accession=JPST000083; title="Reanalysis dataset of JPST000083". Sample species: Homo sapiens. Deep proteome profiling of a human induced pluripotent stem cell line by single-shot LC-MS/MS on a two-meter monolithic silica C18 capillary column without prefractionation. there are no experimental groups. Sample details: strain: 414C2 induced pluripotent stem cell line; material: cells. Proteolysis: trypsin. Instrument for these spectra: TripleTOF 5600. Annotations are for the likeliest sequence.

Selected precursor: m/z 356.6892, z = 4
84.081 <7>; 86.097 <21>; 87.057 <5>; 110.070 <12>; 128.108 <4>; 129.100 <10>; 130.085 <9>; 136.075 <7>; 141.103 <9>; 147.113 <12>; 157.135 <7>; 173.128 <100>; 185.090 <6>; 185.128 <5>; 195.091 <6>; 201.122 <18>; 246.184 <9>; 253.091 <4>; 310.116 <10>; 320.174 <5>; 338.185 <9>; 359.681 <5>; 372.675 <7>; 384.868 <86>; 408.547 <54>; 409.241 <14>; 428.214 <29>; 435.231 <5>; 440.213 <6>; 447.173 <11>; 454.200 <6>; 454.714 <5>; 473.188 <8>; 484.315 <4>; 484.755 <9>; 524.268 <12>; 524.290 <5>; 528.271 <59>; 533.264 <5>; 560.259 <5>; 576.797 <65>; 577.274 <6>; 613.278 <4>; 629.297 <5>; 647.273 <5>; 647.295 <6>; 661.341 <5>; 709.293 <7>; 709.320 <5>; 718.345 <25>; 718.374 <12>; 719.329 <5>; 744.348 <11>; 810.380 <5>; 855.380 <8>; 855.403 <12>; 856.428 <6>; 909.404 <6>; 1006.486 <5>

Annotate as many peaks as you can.
y1+	147.113
y2+	246.184
y3+	409.241
y4+	524.268
y5+	661.341
y6+	718.345
y6++	359.681
y7+	855.403
y7++	428.214
y8++	484.755
y9++	528.271
y10++	576.797
y10+++	384.868
y11+++	408.547
b2+	201.122
y1-NH3+	130.085
a2+	173.128
HG internal	195.091
GHD internal	310.116
SIH-H2O internal	320.174
SIH internal	338.185
HGHD internal	447.173
immonium K-NH3	84.081
immonium L/I	86.097
immonium H	110.070
immonium Y	136.075

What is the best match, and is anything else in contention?
SLAPSIHGHDYVK
Certainty: very high
Other possibilities: n/a